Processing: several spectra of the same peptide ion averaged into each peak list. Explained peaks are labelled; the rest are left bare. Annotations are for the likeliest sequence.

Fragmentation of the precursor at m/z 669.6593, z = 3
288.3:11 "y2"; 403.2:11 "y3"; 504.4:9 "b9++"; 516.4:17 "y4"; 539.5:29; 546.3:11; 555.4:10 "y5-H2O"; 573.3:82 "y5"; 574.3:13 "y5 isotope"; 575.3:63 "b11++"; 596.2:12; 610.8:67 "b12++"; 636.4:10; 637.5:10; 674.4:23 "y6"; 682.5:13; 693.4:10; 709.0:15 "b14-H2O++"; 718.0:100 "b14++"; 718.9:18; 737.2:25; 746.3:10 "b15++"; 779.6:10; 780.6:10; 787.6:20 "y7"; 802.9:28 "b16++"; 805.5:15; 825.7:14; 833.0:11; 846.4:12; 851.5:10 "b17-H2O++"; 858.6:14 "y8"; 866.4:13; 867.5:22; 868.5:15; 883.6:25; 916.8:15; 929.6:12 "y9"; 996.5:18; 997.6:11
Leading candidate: NNMGNSM[Oxidation]LEAAALTGLDLR [low, 50%] or NNM[Oxidation]GNSMLEAAALTGLDLR [low, 40%]
The doubt is over which residue is modified.

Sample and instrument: Source organism: Escherichia coli. Acquired with CID fragmentation. Fragment m/z values are accurate only to about 0.5.